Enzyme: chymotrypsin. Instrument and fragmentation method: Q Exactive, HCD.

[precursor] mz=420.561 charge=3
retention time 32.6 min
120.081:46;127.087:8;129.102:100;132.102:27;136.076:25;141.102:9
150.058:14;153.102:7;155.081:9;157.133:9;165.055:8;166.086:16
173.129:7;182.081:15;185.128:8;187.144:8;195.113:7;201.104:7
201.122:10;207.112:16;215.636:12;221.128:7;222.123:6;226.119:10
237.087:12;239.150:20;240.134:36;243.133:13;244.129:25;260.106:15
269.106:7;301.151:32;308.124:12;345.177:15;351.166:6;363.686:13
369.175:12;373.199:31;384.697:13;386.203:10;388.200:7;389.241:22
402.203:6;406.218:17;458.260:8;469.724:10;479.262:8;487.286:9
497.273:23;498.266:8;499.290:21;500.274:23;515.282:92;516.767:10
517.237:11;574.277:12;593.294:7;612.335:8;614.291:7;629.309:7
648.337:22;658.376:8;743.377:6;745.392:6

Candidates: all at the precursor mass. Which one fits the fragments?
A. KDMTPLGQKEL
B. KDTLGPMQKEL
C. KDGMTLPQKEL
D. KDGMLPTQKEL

KDTLGPMQKEL, listed as B.

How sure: 0.99
Peak assignments: 132.102 [y1] | 389.241 [y3] | 648.337 [y5] | 745.392 [y6] | 373.199 [y6++] | 244.129 [b2] | 345.177 [b3] | 458.260 [b4] | 515.282 [b5] | 612.335 [b6] | 743.377 [b7] | 243.133 [y2-H2O] | 499.290 [y4-H2O] | 226.119 [b2-H2O] | 497.273 [b5-H2O] | 487.286 [a5] | 386.203 [int(QKE)] | 388.200 [int(MQK)]